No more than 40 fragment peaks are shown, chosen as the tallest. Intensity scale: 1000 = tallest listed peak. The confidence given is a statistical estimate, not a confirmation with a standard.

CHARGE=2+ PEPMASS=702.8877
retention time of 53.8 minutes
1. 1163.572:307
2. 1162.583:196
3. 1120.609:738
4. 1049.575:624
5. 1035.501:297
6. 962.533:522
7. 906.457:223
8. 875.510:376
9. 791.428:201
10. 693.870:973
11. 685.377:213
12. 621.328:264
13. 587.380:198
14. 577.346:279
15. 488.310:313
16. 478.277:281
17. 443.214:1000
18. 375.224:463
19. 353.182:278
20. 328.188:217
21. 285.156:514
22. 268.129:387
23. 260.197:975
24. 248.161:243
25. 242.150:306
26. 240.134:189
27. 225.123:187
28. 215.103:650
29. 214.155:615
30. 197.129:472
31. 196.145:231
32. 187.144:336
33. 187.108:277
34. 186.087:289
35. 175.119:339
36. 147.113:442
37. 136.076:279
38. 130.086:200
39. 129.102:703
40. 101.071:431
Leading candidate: QGVASSGQIVFGVR
Assignment confidence: 90%
PTMs: none; Formula: C61H101N19O19; Error: +6.2 ppm; Cleavages seen: 8 of 13; Measured neutral mass: 1403.761 Da
Fragment assignments:
101.071,a1
175.119,y1
186.087,b2
268.129,b3-NH3
285.156,b3
478.277,y4
577.346,y5
875.510,y8
962.533,y9
1049.575,y10
1120.609,y11
Probably mixed in: QIQEDAVEMLTK (2+), giving y1 147.113, b2 242.150, y2 248.161, y5 621.328, y7 791.428, y8 906.457, y9 1035.501

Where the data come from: Material from Maribacter sp. MAR_2009_72 was analysed. Recorded for this sample: strain: MAR_2009_72 (DSM 29384); material: cells; medium: HaHa_100V with 0.3 g/L casamino acids; treatment: galactose; dose: 2 g/L; time: harvest at OD600 0.25. Enzyme: trypsin. Tandem mass spectra were obtained on Q Exactive HF by means of HCD fragmentation.